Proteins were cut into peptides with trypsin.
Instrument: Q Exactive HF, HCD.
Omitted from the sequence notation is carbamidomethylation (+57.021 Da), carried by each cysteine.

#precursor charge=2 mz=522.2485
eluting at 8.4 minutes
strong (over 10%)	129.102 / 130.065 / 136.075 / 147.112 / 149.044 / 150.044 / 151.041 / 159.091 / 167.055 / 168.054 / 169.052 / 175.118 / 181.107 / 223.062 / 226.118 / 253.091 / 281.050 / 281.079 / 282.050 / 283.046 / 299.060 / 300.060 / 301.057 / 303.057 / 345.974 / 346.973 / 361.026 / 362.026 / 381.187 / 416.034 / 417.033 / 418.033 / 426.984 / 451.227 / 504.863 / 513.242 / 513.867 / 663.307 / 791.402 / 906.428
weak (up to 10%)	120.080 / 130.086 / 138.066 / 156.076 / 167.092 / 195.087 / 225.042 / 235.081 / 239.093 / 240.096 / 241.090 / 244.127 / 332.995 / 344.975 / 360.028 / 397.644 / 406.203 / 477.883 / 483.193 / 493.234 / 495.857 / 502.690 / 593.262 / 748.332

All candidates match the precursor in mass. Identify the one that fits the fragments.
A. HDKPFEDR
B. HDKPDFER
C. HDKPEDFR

B
In terms of matched b and y ions, the counts are 6 for A, 8 for B and 6 for C.

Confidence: confident
Peak annotations: 120.08 [F immonium] | 175.12 [y1] | 235.08 [b2-H2O] | 253.09 [b2] | 381.19 [b3] | 451.23 [y3] | 513.24 [precursor-H2O²⁺] | 593.26 [b5] | 663.31 [y5] | 791.40 [y6] | 906.43 [y7]